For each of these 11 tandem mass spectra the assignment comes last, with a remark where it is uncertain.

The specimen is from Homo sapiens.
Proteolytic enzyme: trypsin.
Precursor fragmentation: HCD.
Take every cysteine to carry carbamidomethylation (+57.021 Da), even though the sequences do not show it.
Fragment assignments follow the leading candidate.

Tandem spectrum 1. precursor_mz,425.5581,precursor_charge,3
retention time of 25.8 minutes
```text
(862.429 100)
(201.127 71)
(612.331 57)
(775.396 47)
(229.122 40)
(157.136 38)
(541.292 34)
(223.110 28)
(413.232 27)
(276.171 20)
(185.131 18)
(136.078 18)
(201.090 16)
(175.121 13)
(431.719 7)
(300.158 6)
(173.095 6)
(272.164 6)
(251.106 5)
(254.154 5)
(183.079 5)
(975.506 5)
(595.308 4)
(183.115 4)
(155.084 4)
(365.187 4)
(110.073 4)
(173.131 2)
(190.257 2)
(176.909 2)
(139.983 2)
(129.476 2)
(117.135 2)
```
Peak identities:
m/z 175.12: y1 +R
m/z 276.17: y2 +T
m/z 413.23: y3 +H
m/z 541.29: y4 +Q
m/z 612.33: y5 +A
m/z 775.40: y6 +Y
m/z 431.72: y7^2 +S
m/z 975.51: y8 +L
m/z 229.12: b2 +VQ[Deamidated]
m/z 300.16: b3 +A
m/z 595.31: y5-NH3
m/z 201.13: a2
m/z 272.16: a3
m/z 157.14: int(AL-CO)
m/z 173.10: int(Q[Deamidated]A-CO)
m/z 185.13: int(AL)
m/z 201.09: int(Q[Deamidated]A)
m/z 223.11: int(SY-CO)
m/z 251.11: int(SY)
m/z 110.07: imm H
m/z 136.08: imm Y
Putative peptide: VQ[Deamidated]ALSYAQHTR, probability 99%
Formula: C55H87N17O18 | Calculated monoisotopic mass: 1273.6415 Da

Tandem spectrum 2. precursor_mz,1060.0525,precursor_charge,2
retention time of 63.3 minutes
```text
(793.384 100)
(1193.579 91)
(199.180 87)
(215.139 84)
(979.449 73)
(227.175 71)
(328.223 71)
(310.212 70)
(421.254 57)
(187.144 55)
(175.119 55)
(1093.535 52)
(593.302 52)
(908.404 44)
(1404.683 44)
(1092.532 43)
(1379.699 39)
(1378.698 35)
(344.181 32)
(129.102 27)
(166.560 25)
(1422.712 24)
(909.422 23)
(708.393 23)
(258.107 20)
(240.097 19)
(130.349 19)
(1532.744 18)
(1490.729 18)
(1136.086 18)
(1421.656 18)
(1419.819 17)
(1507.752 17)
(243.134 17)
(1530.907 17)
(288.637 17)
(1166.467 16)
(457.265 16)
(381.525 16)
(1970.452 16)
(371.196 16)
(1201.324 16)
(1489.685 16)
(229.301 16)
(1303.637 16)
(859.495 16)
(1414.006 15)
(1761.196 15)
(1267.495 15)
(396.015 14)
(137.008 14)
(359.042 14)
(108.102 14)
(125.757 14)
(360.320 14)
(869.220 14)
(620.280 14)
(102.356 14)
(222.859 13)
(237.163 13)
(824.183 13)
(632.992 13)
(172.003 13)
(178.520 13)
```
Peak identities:
m/z 175.12: y1 +R
m/z 421.25: y3 +VF
m/z 593.30: y5 +GD
m/z 793.38: y7 +AE
m/z 908.40: y8 +D
m/z 979.45: y9 +A
m/z 1092.53: y10 +L
m/z 1193.58: y11 +T
m/z 227.18: b2 +LI
m/z 328.22: b3 +T
m/z 1404.68: y13-NH3
m/z 1532.74: y14-NH3
m/z 310.21: b3-H2O
m/z 199.18: a2
m/z 187.14: int(IT-CO)
m/z 215.14: int(IT)
m/z 240.10: int(EQ-H2O)
m/z 243.13: int(LE)
m/z 258.11: int(EQ)
m/z 344.18: int(TLE)
m/z 457.27: int(ITLE)
m/z 1093.54: y10 13C
Putative peptide: LITLEQGK[Carbamyl]TLADAEGDVFR, probability 98%
Formula: C92H151N25O32 | Calculated monoisotopic mass: 2118.0957 Da

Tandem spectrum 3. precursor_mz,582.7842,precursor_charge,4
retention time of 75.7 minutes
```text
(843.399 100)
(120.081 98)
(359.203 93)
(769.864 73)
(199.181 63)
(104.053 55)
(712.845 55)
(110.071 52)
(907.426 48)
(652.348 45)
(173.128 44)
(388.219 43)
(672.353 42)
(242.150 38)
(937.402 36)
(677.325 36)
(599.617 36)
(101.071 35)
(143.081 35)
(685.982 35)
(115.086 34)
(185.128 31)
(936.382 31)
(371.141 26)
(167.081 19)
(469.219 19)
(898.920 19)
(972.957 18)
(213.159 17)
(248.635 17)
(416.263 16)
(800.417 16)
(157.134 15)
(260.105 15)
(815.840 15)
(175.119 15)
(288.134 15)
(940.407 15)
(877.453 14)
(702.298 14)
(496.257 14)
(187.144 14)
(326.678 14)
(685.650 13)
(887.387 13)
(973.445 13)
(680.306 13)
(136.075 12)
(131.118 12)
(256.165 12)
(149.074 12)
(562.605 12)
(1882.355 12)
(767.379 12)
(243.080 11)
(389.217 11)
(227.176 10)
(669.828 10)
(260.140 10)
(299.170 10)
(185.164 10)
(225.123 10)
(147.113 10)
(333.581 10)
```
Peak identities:
m/z 175.12: y1 +R
m/z 359.20: y3 +PS
m/z 496.26: y4 +H
m/z 248.64: y4^2
m/z 652.35: y6 +GV
m/z 326.68: y6^2
m/z 767.38: y7 +N[Deamidated]
m/z 677.33: y12^2
m/z 712.85: y13^2 +A
m/z 769.86: y14^2 +N
m/z 843.40: y15^2 +F
m/z 562.61: y15^3
m/z 907.43: y16^2 +Q
m/z 972.96: y17^2 +M
m/z 143.08: b2 +AA
m/z 256.17: b3 +L
m/z 898.92: y16-NH3^2
m/z 115.09: a2
m/z 157.13: int(AL-CO)
m/z 185.13: int(AL)
m/z 242.15: int(LQ)
m/z 260.11: int(QM)
m/z 101.07: imm Q
m/z 104.05: imm M
m/z 110.07: imm H
m/z 120.08: imm F
Putative peptide: AALQMQFNAAERETN[Deamidated]GVHPSR, probability 99%
Formula: C97H154N32O33S | Calculated monoisotopic mass: 2327.1077 Da

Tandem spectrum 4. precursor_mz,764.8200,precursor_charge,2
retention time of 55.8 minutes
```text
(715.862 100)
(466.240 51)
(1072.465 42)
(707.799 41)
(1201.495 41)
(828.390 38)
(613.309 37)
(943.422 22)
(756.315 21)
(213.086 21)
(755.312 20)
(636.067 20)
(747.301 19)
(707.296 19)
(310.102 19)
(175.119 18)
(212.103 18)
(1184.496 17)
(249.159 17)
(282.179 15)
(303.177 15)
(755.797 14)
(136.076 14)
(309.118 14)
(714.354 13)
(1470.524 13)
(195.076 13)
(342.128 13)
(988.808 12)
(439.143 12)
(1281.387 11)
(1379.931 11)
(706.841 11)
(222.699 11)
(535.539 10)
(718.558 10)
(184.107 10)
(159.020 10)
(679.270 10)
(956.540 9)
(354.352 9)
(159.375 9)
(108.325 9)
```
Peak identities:
m/z 175.12: y1 +R
m/z 303.18: y2 +Q
m/z 466.24: y3 +Y
m/z 613.31: y4 +F
m/z 714.35: y5 +T
m/z 828.39: y6 +N
m/z 943.42: y7 +D
m/z 1072.47: y8 +E
m/z 1201.50: y9 +E
m/z 707.30: y11^2 +PD
m/z 212.10: b2 +NP
m/z 1184.50: y9-NH3
m/z 195.08: b2-NH3
m/z 309.12: b3-H2O
m/z 310.10: b3-NH3
m/z 439.14: b4-NH3
m/z 184.11: a2
m/z 755.31: parent-H2O^2
m/z 755.80: parent-NH3^2
m/z 213.09: int(PD)
m/z 342.13: int(PDE)
m/z 136.08: imm Y
m/z 707.80: y11^2 13C
Putative peptide: NPDEEDNTFYQR picked at isotope +1, probability 90%
Formula: C64H90N18O26 | Calculated monoisotopic mass: 1526.6274 Da

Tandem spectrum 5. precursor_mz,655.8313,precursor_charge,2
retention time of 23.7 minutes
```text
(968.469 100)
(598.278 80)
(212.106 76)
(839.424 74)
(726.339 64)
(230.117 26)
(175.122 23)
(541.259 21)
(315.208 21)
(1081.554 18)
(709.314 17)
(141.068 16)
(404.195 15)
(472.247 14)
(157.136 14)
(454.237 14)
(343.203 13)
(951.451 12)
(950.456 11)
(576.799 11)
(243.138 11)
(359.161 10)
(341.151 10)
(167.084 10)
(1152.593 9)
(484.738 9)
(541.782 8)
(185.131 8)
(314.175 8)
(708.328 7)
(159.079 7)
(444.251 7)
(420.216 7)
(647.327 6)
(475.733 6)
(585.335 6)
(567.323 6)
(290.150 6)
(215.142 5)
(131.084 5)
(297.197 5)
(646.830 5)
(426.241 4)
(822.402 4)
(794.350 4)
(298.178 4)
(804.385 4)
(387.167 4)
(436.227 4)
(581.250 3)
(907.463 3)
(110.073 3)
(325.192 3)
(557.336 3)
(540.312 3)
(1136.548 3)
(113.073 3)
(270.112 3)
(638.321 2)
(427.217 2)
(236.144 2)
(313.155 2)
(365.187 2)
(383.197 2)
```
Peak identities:
m/z 175.12: y1 +R
m/z 290.15: y2 +D
m/z 404.20: y3 +N
m/z 541.26: y4 +H
m/z 598.28: y5 +G
m/z 726.34: y6 +Q
m/z 839.42: y7 +L
m/z 420.22: y7^2
m/z 968.47: y8 +E
m/z 484.74: y8^2
m/z 1081.55: y9 +I
m/z 1152.59: y10 +A
m/z 576.80: y10^2
m/z 159.08: b2 +GT
m/z 230.12: b3 +A
m/z 343.20: b4 +I
m/z 472.25: b5 +E
m/z 585.34: b6 +L
m/z 1136.55: b11
m/z 387.17: y3-NH3
m/z 581.25: y5-NH3
m/z 708.33: y6-H2O
m/z 709.31: y6-NH3
m/z 822.40: y7-NH3
m/z 950.46: y8-H2O
m/z 951.45: y8-NH3
m/z 475.73: y8-H2O^2
m/z 141.07: b2-H2O
m/z 212.11: b3-H2O
m/z 325.19: b4-H2O
m/z 567.32: b6-H2O
m/z 131.08: a2
m/z 315.21: a4
m/z 444.25: a5
m/z 557.34: a6
m/z 646.83: parent-H2O^2
m/z 647.33: parent-NH3^2
m/z 157.14: int(AI-CO)
m/z 185.13: int(AI)
m/z 215.14: int(IE-CO)
m/z 243.14: int(IE)
m/z 314.18: int(AIE)
m/z 110.07: imm H
Putative peptide: GTAIELQGHNDR, probability 99%
Formula: C53H87N19O20 | Calculated monoisotopic mass: 1309.6375 Da

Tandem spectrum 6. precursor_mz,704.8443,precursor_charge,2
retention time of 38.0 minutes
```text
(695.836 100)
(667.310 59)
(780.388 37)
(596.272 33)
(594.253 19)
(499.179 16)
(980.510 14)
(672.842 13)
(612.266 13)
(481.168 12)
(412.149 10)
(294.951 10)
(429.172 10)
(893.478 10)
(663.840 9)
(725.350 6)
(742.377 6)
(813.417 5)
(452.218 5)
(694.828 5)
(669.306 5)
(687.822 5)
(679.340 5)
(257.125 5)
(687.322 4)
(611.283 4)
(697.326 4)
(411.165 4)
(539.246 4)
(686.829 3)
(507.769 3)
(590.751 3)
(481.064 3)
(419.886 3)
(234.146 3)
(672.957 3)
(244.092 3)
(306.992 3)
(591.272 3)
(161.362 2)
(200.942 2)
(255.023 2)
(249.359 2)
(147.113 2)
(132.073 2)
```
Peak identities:
m/z 147.11: y1 +K
m/z 234.15: y2 +S
m/z 452.22: y4 +AM[Oxidation]
m/z 539.25: y5 +S
m/z 596.27: y6 +G
m/z 667.31: y7 +A
m/z 780.39: y8 +I
m/z 893.48: y9 +L
m/z 980.51: y10 +S
m/z 257.13: b3 +QGA
m/z 429.17: b5 +GD
m/z 742.38: b8 +SLI
m/z 813.42: b9 +A
m/z 411.17: b5-H2O
m/z 412.15: b5-NH3
m/z 499.18: b6-NH3
m/z 611.28: b7-H2O
m/z 612.27: b7-NH3
m/z 725.35: b8-NH3
m/z 672.84: parent-CH4SO^2
m/z 695.84: parent-H2O^2
m/z 244.09: int(AGD)
Putative peptide: QGAGDSLIAGSAM[Oxidation]SK, probability 99%
Formula: C56H97N17O23S | Calculated monoisotopic mass: 1407.6664 Da

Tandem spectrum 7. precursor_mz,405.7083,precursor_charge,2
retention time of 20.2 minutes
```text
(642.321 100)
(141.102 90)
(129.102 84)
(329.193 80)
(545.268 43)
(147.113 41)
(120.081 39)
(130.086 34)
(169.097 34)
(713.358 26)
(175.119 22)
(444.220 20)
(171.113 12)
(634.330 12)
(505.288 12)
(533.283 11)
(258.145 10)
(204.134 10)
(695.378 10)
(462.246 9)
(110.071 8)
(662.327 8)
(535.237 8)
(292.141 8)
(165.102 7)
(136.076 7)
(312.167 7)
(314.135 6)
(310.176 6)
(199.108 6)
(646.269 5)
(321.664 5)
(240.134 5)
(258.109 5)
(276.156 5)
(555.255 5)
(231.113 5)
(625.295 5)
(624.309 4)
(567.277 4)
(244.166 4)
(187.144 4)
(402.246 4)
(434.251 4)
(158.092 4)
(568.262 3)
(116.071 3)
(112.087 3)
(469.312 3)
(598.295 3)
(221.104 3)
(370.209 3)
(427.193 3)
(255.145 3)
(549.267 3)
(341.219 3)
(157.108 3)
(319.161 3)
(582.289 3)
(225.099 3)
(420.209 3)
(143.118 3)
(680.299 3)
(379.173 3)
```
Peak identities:
m/z 175.12: y1 +R
m/z 329.19: y3 +GP
m/z 444.22: y4 +D
m/z 545.27: y5 +T
m/z 642.32: y6 +P
m/z 321.66: y6^2
m/z 713.36: y7 +A
m/z 169.10: b2 +PA
m/z 157.11: y1-H2O
m/z 158.09: y1-NH3
m/z 255.15: y2-NH3
m/z 312.17: y3-NH3
m/z 427.19: y4-NH3
m/z 624.31: y6-H2O
m/z 625.30: y6-NH3
m/z 141.10: a2
m/z 171.11: int(PT-CO)
m/z 199.11: int(PT)
m/z 314.14: int(PTD)
m/z 112.09: imm R-NH3
Putative peptide: PAPTDGPR, probability 99%
Formula: C34H55N11O12 | Calculated monoisotopic mass: 809.4032 Da

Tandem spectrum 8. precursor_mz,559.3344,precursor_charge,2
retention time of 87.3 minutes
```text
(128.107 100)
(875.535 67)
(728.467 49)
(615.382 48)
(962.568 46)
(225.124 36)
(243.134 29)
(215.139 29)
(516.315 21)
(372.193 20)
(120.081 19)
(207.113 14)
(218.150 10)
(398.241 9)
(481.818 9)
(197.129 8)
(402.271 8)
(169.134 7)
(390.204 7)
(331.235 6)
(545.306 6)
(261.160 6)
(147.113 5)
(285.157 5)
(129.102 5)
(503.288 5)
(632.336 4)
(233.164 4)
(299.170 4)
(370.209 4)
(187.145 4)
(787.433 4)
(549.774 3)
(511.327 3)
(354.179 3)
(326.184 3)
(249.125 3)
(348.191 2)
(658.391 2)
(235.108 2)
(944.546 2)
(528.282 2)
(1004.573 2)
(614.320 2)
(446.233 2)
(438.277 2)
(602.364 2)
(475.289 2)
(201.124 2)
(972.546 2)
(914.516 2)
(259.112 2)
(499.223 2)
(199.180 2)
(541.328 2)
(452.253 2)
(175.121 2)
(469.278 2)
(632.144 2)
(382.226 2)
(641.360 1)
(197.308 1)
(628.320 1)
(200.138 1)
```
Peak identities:
m/z 147.11: y1 +K
m/z 218.15: y2 +A
m/z 331.24: y3 +L
m/z 402.27: y4 +A
m/z 516.32: y5 +N
m/z 615.38: y6 +V
m/z 728.47: y7 +L
m/z 875.54: y8 +F
m/z 438.28: y8^2
m/z 962.57: y9 +S
m/z 243.13: b2 +[Acetyl]-LS
m/z 390.20: b3 +F
m/z 503.29: b4 +L
m/z 787.43: b7 +VNA
m/z 129.10: y1-H2O
m/z 200.14: y2-H2O
m/z 201.12: y2-NH3
m/z 225.12: b2-H2O
m/z 372.19: b3-H2O
m/z 128.11: a1
m/z 215.14: a2
m/z 475.29: a4
m/z 207.11: int(SF-CO)
m/z 233.16: int(FL-CO)
m/z 235.11: int(SF)
m/z 261.16: int(FL)
m/z 285.16: int(VNA)
m/z 299.17: int(NAL)
m/z 348.19: int(SFL)
m/z 370.21: int(NALA)
m/z 398.24: int(LVNA)
m/z 120.08: imm F
Putative peptide: [Acetyl]-LSFLVNALAK, probability 99%
Formula: C53H88N12O14 | Calculated monoisotopic mass: 1116.6543 Da

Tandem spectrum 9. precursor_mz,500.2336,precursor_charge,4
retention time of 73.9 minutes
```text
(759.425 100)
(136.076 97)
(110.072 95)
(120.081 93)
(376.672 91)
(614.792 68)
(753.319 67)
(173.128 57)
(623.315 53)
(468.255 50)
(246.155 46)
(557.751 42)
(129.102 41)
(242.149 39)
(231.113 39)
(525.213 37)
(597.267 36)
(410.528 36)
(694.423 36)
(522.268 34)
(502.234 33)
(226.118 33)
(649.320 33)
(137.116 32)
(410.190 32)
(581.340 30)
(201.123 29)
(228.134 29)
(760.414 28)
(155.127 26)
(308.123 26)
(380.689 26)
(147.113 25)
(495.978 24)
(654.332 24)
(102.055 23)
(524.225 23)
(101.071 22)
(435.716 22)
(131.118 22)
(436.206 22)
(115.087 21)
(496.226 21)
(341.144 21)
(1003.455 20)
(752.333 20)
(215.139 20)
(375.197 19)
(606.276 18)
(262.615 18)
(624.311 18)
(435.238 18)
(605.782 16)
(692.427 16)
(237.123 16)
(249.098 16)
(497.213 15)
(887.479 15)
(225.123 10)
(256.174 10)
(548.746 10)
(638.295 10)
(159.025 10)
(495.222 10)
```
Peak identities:
m/z 246.16: y2 +AR
m/z 375.20: y3 +E
m/z 522.27: y4 +F
m/z 623.32: y5 +T
m/z 380.69: y6^2 +H
m/z 1003.46: y8 +N[Deamidated]Q
m/z 502.23: y8^2
m/z 614.79: y10^2 +PQ
m/z 410.19: y10^3
m/z 606.28: y5-NH3
m/z 435.72: y7-H2O^2
m/z 436.21: y7-NH3^2
m/z 557.75: y9-NH3^2
m/z 605.78: y10-H2O^2
m/z 524.23: b4-H2O
m/z 525.21: b4-NH3
m/z 262.62: b4-H2O^2
m/z 638.30: b5-NH3
m/z 752.33: b6-H2O
m/z 753.32: b6-NH3
m/z 376.67: b6-H2O^2
m/z 101.07: a1
m/z 495.98: parent-NH3^4
m/z 226.12: int(PQ)
m/z 341.14: int(DPQ)
m/z 495.22: int(EHLD)
m/z 102.06: imm E
m/z 110.07: imm H
m/z 120.08: imm F
m/z 410.53: y10^3 13C
m/z 496.23: parent-NH3^4 13C
Putative peptide: QFEHLDPQN[Deamidated]QHTFEAR, probability 60%; alternatively QFEHLDPQNQ[Deamidated]HTFEAR, probability 30%
Same sequence; the site is what is uncertain.

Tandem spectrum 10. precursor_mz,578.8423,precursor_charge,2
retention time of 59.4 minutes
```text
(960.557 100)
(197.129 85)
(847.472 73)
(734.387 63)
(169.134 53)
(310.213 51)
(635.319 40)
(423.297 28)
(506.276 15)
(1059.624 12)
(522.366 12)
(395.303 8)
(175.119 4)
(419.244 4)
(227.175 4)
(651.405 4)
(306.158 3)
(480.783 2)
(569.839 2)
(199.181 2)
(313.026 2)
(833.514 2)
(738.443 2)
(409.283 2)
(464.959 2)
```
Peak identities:
m/z 175.12: y1 +R
m/z 306.16: y2 +M
m/z 419.24: y3 +I
m/z 506.28: y4 +S
m/z 635.32: y5 +E
m/z 734.39: y6 +V
m/z 847.47: y7 +L
m/z 960.56: y8 +I
m/z 480.78: y8^2
m/z 1059.62: y9 +V
m/z 197.13: b2 +PV
m/z 310.21: b3 +I
m/z 423.30: b4 +L
m/z 522.37: b5 +V
m/z 651.41: b6 +E
m/z 738.44: b7 +S
m/z 833.51: b8-H2O
m/z 169.13: a2
m/z 395.30: a4
m/z 569.84: parent-H2O^2
m/z 199.18: int(IL-CO)
m/z 227.18: int(IL)
Putative peptide: PVILVESIMR, probability 99%
Formula: C52H93N13O14S | Calculated monoisotopic mass: 1155.6686 Da

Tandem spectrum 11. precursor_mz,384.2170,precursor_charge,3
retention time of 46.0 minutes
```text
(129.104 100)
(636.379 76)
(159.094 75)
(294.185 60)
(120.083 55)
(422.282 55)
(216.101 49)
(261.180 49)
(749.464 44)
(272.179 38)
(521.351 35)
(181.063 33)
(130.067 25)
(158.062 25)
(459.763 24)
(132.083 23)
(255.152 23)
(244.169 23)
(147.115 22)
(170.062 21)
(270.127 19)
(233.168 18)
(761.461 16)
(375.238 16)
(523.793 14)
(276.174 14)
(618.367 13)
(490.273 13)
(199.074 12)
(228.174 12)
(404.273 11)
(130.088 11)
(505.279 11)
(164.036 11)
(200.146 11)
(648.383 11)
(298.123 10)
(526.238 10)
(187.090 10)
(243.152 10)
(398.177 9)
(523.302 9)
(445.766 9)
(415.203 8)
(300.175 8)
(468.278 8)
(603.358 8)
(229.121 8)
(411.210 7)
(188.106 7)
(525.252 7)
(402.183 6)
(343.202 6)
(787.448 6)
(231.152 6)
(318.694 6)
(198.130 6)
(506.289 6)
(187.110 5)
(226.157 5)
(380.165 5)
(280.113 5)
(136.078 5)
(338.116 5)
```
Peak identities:
m/z 147.12: y1 +K
m/z 294.19: y2 +F
m/z 422.28: y3 +K
m/z 521.35: y4 +V
m/z 261.18: y4^2
m/z 636.38: y5 +D
m/z 318.69: y5^2
m/z 749.46: y6 +L
m/z 375.24: y6^2
m/z 468.28: y7^2 +W
m/z 216.10: b2 +SQ
m/z 402.18: b3 +W
m/z 129.10: y1-H2O
m/z 130.09: y1-NH3
m/z 276.17: y2-H2O
m/z 404.27: y3-H2O
m/z 618.37: y5-H2O
m/z 459.76: y7-NH3^2
m/z 523.30: y8-H2O^2
m/z 523.79: y8-NH3^2
m/z 199.07: b2-NH3
m/z 188.11: a2
m/z 228.17: int(VK)
m/z 229.12: int(LD)
m/z 272.18: int(WL-CO)
m/z 300.18: int(WL)
m/z 343.20: int(DVK)
m/z 415.20: int(WLD)
m/z 490.27: int(DVKF)
m/z 120.08: imm F
m/z 159.09: imm W
Putative peptide: SQWLDVKFK, probability 99%
Formula: C55H83N13O14 | Calculated monoisotopic mass: 1149.6182 Da